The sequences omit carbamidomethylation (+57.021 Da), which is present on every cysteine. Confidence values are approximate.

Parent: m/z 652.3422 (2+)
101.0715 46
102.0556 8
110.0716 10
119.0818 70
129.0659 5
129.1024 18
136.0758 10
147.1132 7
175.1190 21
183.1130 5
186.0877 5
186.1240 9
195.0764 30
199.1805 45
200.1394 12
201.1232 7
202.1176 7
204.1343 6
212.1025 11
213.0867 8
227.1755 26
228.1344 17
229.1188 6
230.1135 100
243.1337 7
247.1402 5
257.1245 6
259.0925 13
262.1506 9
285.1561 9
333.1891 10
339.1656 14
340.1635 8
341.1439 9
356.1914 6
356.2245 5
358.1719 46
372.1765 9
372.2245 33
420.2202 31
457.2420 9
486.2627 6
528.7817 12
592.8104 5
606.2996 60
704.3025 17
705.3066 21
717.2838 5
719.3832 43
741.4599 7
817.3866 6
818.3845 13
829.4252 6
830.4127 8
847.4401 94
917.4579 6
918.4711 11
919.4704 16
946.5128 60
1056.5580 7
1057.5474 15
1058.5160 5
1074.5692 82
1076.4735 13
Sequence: TQQVQIWSASR (firm, 99%)
PTMs: none
Calculated monoisotopic mass: 1302.6680 Da
Intensity explained: 60%
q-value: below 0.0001
Observed mass: 1302.670 Da
Marked peaks: y1+ (175.1190), y2+ (262.1506), y3+ (333.1891), y4+ (420.2202), y5+ (606.2996), y6+ (719.3832), y7+ (847.4401), y8+ (946.5128), y9+ (1074.5692), b2+ (230.1135), b3+ (358.1719), b4+ (457.2420), y7-H2O+ (829.4252), y7-NH3+ (830.4127), y9-H2O+ (1056.5580), y9-NH3+ (1057.5474), y9-H2O++ (528.7817), y10-H2O++ (592.8104), b2-H2O+ (212.1025), b2-NH3+ (213.0867), b3-H2O+ (340.1635), b3-NH3+ (341.1439), a2+ (202.1176), int. QV-CO (200.1394), int. QV (228.1344), int. QQ (257.1245), int. QQV (356.1914), Q immonium (101.0715)

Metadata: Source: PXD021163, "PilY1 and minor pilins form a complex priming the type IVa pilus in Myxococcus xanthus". Species: Myxococcus xanthus DK 1622. Cells lysed in 2% SLS at 95 °C, reduced (TCEP), alkylated (iodoacetamide), acetone precipitated, trypsin digested, C18 desalted; nanoLC C18 120 min gradient on Q Exactive Plus, data-dependent MS/MS, label-free quantification (iBAQ). The sample: strain: DK1622 derivative. The protease used was trypsin.